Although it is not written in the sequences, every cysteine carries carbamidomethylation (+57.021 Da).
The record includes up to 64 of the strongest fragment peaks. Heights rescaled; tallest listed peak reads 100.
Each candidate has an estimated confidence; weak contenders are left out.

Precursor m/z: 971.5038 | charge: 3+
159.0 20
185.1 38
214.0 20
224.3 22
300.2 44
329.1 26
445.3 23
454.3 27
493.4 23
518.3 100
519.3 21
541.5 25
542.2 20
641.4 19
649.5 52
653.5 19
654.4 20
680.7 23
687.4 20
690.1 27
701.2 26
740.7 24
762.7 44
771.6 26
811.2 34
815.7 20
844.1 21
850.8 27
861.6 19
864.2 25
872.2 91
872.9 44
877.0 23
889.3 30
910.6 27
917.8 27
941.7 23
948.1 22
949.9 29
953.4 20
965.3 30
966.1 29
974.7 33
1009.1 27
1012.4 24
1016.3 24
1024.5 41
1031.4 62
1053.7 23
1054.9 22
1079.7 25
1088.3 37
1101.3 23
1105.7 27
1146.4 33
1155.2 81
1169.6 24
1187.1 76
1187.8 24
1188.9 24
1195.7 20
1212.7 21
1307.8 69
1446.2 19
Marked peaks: 518.3 -> y4 | 649.5 -> y5 +M | 762.7 -> y6 +L | 861.6 -> y7 +V | 1024.5 -> y8 +Y | 653.5 -> y11++ +PAL | 910.6 -> y16++ | 974.7 -> y17++ +Q | 1031.4 -> y18++ +I | 1187.1 -> y21++ +PTL | 872.2 -> y24+++ +PGS | 185.1 -> b2 +LA | 300.2 -> b3 +D | 454.3 -> b5 +PG | 541.5 -> b6 +S | 740.7 -> b14++ | 844.1 -> b17-H2O++ or y15-H2O++ | 519.3 -> y4 isotope
Candidate: LADPGSPTLIQDRDGAPALYVLMPM[+15.9949]RV
Assignment confidence: 0.98
Mods: oxidation on M25 | Elemental formula: C128H210N34O39S2 | Matched intensity: 38% | Bond coverage: 14 of 26 | Precursor neutral mass: 2911.490 Da | Order not shown by the fragments: L1-A2, P4-G5, P7-L9, D12-D14, G15-A16, P17-L19, P24-V27

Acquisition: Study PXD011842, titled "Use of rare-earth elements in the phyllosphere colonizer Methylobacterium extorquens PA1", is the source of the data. Material from Methylorubrum extorquens PA1 was analysed. Experimental condition: strain: PA1; material: bacterial cells. Proteins were subjected to digestion with trypsin. Note that the data were acquired on Orbitrap Fusion with HCD fragmentation. Fragment masses are of low resolution, good to about 0.5 m/z.